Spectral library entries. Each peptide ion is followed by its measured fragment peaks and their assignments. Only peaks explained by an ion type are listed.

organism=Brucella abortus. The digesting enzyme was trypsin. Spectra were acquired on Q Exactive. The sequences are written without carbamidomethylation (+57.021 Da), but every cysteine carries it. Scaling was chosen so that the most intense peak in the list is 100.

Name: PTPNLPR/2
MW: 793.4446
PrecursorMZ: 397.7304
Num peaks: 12
158.09 4 y1-NH3
171.11 43 a2
175.12 17 y1
199.11 15 b2
255.15 15 y2-NH3
272.17 11 y2
298.68 22 y5^2
385.26 8 y3
499.30 14 y4
579.32 3 y5-NH3
596.35 100 y5
697.40 12 y6
Certainty: near certain, 99%

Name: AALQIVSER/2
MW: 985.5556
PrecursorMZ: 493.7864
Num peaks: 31
143.08 13 b2
157.13 6 int AL-CO
158.09 4 y1-NH3
175.12 22 y1
185.13 8 int AL
187.11 1 int VS
213.16 1 int IV
214.16 5 int LQ-CO
217.08 2 int SE
242.15 31 int LQ
245.64 2 y4^2
256.17 14 b3
287.14 1 y2-NH3
304.16 4 y2
313.19 4 int ALQ
355.24 2 int LQI
356.23 1 a4
357.20 15 y6-H2O^2
374.17 6 y3-NH3
384.23 9 b4
391.19 28 y3
473.24 2 y4-NH3
490.26 63 y4
585.33 1 y5-H2O
586.32 1 y5-NH3
603.35 100 y5
713.40 6 y6-H2O
714.38 27 y6-NH3
731.41 65 y6
844.49 22 y7
915.53 2 y8
Certainty: near certain, 99%

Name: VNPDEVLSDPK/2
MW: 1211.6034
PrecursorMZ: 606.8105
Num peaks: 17
129.10 14 y1-H2O
147.11 7 y1
197.09 17 b2-NH3
214.12 23 b2
226.15 8 y2-H2O
244.17 100 y2
342.13 33 int PDE
441.20 21 int PDEV
446.22 6 y4
500.26 8 y9^2
554.28 5 int PDEVL
559.31 16 y5
598.29 5 precursor-NH3^2
658.38 9 y6
787.42 15 y7
902.44 17 y8
999.50 73 y9
Certainty: near certain, 99%

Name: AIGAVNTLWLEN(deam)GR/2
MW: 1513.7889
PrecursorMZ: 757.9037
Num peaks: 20
157.13 39 a2
175.12 25 y1
185.13 28 b2
216.10 6 int NT
228.14 7 int GAV
232.14 100 y2
242.15 48 b3
285.19 14 a4
313.19 38 b4
347.17 29 y3
458.21 6 y4-H2O
476.21 24 y4
589.29 35 y5
775.38 68 y6
888.46 29 y7
989.50 28 y8
1086.53 9 y9-NH3
1103.54 69 y9
1202.62 34 y10
1330.68 44 y12
Certainty: near certain, 99%

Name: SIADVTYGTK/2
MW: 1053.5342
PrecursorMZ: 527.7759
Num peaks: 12
129.10 15 y1-H2O
136.08 7 immonium Y
173.13 100 a2
185.13 4 int IA
201.12 21 b2
305.19 6 y3
369.18 7 b4-H2O
383.19 5 y7-H2O^2
569.30 7 y5
668.36 5 y6
783.39 15 y7
854.43 53 y8
Certainty: near certain, 99%